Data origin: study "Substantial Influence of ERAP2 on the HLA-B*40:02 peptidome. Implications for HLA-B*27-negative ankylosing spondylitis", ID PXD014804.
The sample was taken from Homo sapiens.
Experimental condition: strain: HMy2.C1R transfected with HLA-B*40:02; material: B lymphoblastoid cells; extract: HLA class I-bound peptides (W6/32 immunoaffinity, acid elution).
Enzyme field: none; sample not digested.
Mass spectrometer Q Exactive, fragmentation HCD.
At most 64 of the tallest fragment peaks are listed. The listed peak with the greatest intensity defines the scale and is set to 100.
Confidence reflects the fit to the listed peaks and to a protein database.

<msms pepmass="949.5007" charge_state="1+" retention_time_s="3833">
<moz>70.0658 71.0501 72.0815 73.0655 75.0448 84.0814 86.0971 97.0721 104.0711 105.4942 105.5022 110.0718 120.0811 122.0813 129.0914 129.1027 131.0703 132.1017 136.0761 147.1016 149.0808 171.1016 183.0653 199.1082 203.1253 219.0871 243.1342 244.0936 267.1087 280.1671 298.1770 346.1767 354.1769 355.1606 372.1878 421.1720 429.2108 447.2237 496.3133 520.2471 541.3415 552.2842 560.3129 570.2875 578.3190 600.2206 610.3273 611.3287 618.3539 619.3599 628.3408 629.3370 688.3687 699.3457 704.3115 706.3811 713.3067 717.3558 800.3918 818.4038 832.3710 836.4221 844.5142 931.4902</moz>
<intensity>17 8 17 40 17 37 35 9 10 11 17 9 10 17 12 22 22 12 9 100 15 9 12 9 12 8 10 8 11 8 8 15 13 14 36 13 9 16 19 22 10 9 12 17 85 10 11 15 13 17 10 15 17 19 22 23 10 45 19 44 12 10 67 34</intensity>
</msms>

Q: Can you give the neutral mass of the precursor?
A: M = (m/z − 1.00728) × 1 = 948.493 Da.

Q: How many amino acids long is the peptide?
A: Peptide length = 8 residues.

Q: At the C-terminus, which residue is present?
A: Leucine or isoleucine (L/I)

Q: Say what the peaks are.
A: 70.0658 (imm P), 84.0814 (imm K-NH3), 86.0971 (imm L/I), 120.0811 (imm F), 132.1017 (y1), 346.1767 (PTF internal), 372.1878 (b3), 447.2237 (PTFT internal), 560.3129 (y5-H2O), 570.2875 (b5), 578.3190 (y5), 688.3687 (y6-H2O), 699.3457 (b6-H2O), 706.3811 (y6), 717.3558 (b6), 800.3918 (b7-H2O), 818.4038 (b7), 931.4902 (precursor-H2O)

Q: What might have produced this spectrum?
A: {"KDQPTFTL": "99%"}

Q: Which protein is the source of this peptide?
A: Akirin-1 (AKIRIN1, Q9H9L7), residues 127 to 134.

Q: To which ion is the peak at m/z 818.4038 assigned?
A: m/z 818.4038 is labelled b7, which refers to the first 7 residues (KDQPTFT), charge 1+.